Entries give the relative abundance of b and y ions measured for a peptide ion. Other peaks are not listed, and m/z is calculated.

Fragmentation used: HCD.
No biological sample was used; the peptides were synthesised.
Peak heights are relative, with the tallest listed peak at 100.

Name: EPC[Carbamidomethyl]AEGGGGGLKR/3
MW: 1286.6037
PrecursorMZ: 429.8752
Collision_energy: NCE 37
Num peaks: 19
175.119 52 y1
208.653 4 y3++
237.163 12 y4++
265.674 32 y5++
294.185 55 y6++
303.214 24 y2
322.696 58 y7++
351.206 60 y8++
415.728 12 y9++
416.298 10 y3
451.246 8 y10++
473.319 25 y4
530.341 31 y5
531.261 4 y11++
587.362 33 y6
644.384 36 y7
701.405 100 y8
830.448 33 y9
901.485 8 y10

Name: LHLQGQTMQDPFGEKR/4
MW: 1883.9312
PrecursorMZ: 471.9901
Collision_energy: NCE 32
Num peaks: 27
175.119 20 y1
246.650 2 b4++
251.150 56 b2
275.161 7 b5++
303.214 24 y2
318.677 4 y5++
326.166 4 y8+++
339.190 3 b6++
364.234 29 b3
367.203 94 y6++
389.714 3 b7++
424.717 14 y7++
432.257 4 y3
455.234 2 b8++
488.746 14 y8++
489.278 49 y4
492.293 15 b4
549.314 16 b5
554.266 16 y9++
604.790 8 y10++
636.346 27 y5
677.373 14 b6
733.399 100 y6
778.421 8 b7
848.426 19 y7
976.485 11 y8
1107.525 2 y9

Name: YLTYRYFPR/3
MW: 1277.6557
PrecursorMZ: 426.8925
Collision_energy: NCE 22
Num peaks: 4
277.155 6 b2
451.238 4 y6++
501.761 100 y7++
558.303 36 y8++

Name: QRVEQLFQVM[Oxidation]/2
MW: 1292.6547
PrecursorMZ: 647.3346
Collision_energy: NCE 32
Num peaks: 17
166.053 100 y1
265.122 71 y2
285.167 5 b2
321.172 8 b5++
377.714 9 b6++
384.235 2 b3
393.180 5 y3
451.248 7 b7++
513.278 15 b4
515.277 3 b8++
540.249 3 y4
564.812 2 b9++
641.337 33 b5
754.421 63 b6
901.489 61 b7
1029.548 69 b8
1128.616 16 b9

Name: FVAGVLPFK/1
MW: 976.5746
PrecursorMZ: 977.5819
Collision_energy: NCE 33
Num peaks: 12
147.113 13 y1
247.144 13 b2
294.181 18 y2
318.181 6 b3
375.203 45 b4
391.234 100 y3
474.271 23 b5
504.318 30 y4
587.355 4 b6
603.386 2 y5
660.408 5 y6
731.445 7 y7

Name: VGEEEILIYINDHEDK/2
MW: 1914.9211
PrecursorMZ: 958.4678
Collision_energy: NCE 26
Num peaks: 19
147.113 2 y1
262.140 4 y2
286.140 5 b3
415.182 7 b4
528.241 10 y4
544.225 20 b5
643.268 4 y5
657.309 32 b6
757.311 25 y6
770.393 35 b7
870.395 25 y7
880.423 3 y14++
883.477 26 b8
908.934 3 y15++
1033.458 100 y8
1046.540 11 b9
1146.543 51 y9
1259.627 53 y10
1372.711 14 y11

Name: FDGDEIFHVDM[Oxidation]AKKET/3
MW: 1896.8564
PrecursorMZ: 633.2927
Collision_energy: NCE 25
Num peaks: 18
120.066 3 y1
263.103 38 b2
320.124 3 b3
377.203 5 y3
435.151 5 b4
537.766 5 y9++
564.194 2 b5
611.300 14 y10++
667.842 11 y11++
723.371 5 y6
732.364 14 y12++
789.877 8 y13++
818.388 100 y14++
825.385 2 b14++
838.398 3 y7
875.901 52 y15++
937.466 2 y8
1074.525 2 y9

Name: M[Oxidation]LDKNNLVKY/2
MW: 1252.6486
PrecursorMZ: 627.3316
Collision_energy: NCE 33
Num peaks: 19
182.081 9 y1
261.127 15 b2
310.176 100 y2
366.671 14 b6++
376.154 10 b3
423.213 5 b7++
439.758 2 y7++
497.272 2 y8++
504.249 5 b4
553.814 2 y9++
618.292 8 b5
636.372 2 y5
732.334 42 b6
750.414 7 y6
845.419 35 b7
878.509 8 y7
944.487 28 b8
993.536 18 y8
1106.620 4 y9

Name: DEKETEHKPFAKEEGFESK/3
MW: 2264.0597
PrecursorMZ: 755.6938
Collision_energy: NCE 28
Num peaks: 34
147.113 22 y1
234.145 63 y2
245.077 7 b2
363.187 5 y3
373.172 5 b3
477.232 7 y8++
499.233 61 b8++
502.214 17 b4
512.751 5 y9++
547.759 5 b9++
567.277 10 y5
603.262 5 b5
621.293 12 b10++
634.812 100 y11++
656.812 12 b11++
696.320 12 y6
698.859 20 y12++
720.859 17 b12++
732.305 10 b6
767.388 24 y13++
785.381 7 b13++
825.362 17 y7
831.910 10 y14++
849.902 10 b14++
869.364 22 b7
882.434 46 y15++
946.955 54 y16++
953.457 10 y8
997.458 32 b8
1011.002 22 y17++
1016.468 34 b17++
1024.495 12 y9
1059.984 15 b18++
1268.616 37 y11

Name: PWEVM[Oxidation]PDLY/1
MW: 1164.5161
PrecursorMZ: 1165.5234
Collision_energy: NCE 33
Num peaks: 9
284.139 55 b2
295.165 5 y2
413.182 100 b3
507.245 36 y4
512.250 69 b4
654.280 15 y5
659.286 47 b5
871.365 7 b7
984.450 7 b8

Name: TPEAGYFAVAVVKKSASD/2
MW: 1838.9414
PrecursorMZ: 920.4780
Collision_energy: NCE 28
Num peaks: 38
199.108 34 b2
221.077 8 y2
328.150 51 b3
379.146 6 y4
399.187 45 b4
456.209 34 b5
502.293 7 y10++
507.241 60 y5
611.346 4 y12++
619.272 55 b6
635.336 68 y6
692.877 7 y13++
721.388 18 y14++
731.409 41 b14++
734.404 61 y7
756.906 46 y15++
766.341 34 b7
774.925 39 b15++
810.443 83 b16++
821.428 51 y16++
833.473 49 y8
837.378 40 b8
853.959 56 b17++
869.954 84 y17++
904.510 100 y9
936.446 52 b9
1003.578 52 y10
1007.483 30 b10
1074.615 71 y11
1106.552 34 b11
1205.620 21 b12
1221.684 75 y12
1333.715 5 b13
1384.747 19 y13
1441.769 47 y14
1461.810 5 b14
1512.806 19 y15
1641.848 13 y16